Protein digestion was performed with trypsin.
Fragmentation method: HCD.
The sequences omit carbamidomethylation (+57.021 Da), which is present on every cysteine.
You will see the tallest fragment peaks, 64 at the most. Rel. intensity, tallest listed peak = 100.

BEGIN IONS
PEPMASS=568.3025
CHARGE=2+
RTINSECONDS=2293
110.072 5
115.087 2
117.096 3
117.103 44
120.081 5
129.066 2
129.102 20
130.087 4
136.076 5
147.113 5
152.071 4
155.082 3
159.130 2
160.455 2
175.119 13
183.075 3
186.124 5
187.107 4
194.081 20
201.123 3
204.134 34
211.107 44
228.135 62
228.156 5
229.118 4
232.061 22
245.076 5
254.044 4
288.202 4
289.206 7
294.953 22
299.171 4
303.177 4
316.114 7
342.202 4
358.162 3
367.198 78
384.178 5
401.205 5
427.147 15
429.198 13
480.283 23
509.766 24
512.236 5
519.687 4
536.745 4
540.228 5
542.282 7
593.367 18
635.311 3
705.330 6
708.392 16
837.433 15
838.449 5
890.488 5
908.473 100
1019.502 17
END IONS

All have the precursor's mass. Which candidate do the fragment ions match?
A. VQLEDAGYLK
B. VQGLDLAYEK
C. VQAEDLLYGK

Answer C: VQAEDLLYGK.

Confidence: confident
Interpreted peaks: y1 (147.11); y2 (204.13); y3 (367.20); y4 (480.28); y5 (593.37); y6 (708.39); y7 (837.43); y8 (908.47); b2 (228.14); b3 (299.17); y1-18 (129.10); y1-17 (130.09); y2-18 (186.12); y2-17 (187.11); y9-17 (1019.50); y9-18(2+) (509.77); b2-17 (211.11); internal DL-28 (201.12); internal DL (229.12); internal ED (245.08); internal AED (316.11); internal DLL (342.20); internal EDL (358.16); internal AEDL (429.20); Imm-Y (136.08)